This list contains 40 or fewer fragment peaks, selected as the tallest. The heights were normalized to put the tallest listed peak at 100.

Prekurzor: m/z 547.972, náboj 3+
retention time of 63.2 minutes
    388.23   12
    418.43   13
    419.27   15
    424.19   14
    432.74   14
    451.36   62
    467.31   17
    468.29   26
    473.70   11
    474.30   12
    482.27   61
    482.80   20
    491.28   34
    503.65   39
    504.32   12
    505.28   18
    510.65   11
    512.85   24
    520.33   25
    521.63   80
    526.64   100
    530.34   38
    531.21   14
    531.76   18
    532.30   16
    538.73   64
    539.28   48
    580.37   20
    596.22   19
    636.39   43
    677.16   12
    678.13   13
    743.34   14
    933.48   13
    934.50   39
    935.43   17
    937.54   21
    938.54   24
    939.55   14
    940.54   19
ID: (tmtpro)-M(ox)LAPEAEEK(tmtpro)
Match confidence: near certain
Next best: none
Modified residues: a TMTpro tag on the N-terminus, oxidation on M1 and a TMTpro tag on K9
Chemical formula: C59[13C]14H122N12[15N]4O23S
Monoisotopic mass: 1640.8941 Da
Species: Streptomyces formicae
Neutral mass: 1640.894 Da
Order not shown by the fragments: M1-L2, P4-A6
Fragment ions: 424.19 is a1 | 451.36 is y1 | 467.31 is b6++ | 503.65 is y6++ | 531.76 is b7++ | 539.28 is y7++ | 580.37 is y2 | 596.22 is b8++ or y8++ | 636.39 is b3 | 933.48 is b6

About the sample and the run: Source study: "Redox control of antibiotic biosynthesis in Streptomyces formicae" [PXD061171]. The sample derives from Streptomyces formicae. The sample: material: whole-cell biomass; medium: SFM agar; time: 5 days growth. Enzymatic digestion was performed using trypsin. Mass spectrometer: Orbitrap Eclipse. Fragmentation method: CID. The fragment scans are low resolution (about ±0.5 m/z).